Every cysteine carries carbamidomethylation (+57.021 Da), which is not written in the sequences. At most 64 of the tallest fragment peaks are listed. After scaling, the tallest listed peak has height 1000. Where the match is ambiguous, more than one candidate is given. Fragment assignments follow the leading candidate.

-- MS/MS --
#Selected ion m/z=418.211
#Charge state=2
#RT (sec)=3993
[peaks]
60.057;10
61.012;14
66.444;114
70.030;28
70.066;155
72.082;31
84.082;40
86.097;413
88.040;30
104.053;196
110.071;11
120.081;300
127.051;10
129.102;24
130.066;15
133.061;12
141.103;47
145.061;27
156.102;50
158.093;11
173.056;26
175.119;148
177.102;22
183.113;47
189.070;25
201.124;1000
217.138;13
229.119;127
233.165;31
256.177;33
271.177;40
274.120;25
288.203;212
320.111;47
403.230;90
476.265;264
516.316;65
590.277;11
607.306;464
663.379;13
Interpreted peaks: 175.119 -> y1 +R, 288.203 -> y2 +I, 476.265 -> y4 +GM, 607.306 -> y5 +M, 229.119 -> b2 +DI, 158.093 -> y1-17, 271.177 -> y2-17, 590.277 -> y5-17, 88.040 -> a1, 201.124 -> a2, 189.070 -> internal MG, 320.111 -> internal MGM, 86.097 -> imm L/I, 104.053 -> imm M
Best candidate: DIMGMIR
How sure: confident, 98%
Close rivals: none
Molecular formula: C34H62N10O10S2; Calculated monoisotopic mass: 834.4092 Da; Bonds covered: 4 of 6; Source protein: Tryptophan--tRNA ligase (trpS, A1B925); Neutral mass: 834.407 Da; Order taken from the database: D1-I2, G4-M5

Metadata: Sample origin: Paracoccus denitrificans PD1222. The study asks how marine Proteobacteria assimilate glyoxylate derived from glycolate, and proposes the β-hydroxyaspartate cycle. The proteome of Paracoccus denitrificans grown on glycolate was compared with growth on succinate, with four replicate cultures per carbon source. Sample conditions: strain: PD1222; material: cells; time: mid-exponential phase; extract: SDS lysate, tryptic peptides (SP3). Peptides were generated by digestion with trypsin. Instrument used: Q Exactive.